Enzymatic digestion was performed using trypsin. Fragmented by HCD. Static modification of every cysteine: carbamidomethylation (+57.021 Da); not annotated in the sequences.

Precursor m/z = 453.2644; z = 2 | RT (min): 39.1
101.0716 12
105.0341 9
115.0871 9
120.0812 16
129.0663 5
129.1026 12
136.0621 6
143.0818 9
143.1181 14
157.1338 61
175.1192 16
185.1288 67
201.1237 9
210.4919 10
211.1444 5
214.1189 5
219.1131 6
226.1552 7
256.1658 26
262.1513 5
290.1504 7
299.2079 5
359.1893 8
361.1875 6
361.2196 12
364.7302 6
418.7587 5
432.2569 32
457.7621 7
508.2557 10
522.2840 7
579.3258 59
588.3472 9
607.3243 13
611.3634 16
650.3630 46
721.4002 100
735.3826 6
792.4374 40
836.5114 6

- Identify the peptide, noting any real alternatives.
  LAAAFAVSR (almost certain)

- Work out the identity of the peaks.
  115.0871,internal AA-CO
120.0812,imm. F
143.0818,internal AA
157.1338,a_2
175.1192,y_1
185.1288,b_2
214.1189,internal AAA
219.1131,internal AF
256.1658,b_3
262.1513,y_2
290.1504,internal AAF
361.1875,internal AAAF
361.2196,y_3
432.2569,y_4
579.3258,y_5
650.3630,y_6
721.4002,y_7
792.4374,y_8

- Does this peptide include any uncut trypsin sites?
  It has none.

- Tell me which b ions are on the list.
  b2 and b3.

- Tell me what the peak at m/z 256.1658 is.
  m/z 256.1658, ion b_3, the first 3 residues (LAA), charge 1+.

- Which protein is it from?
  Trifunctional enzyme subunit beta, mitochondrial (Hadhb, Q99JY0), residues 231 to 239.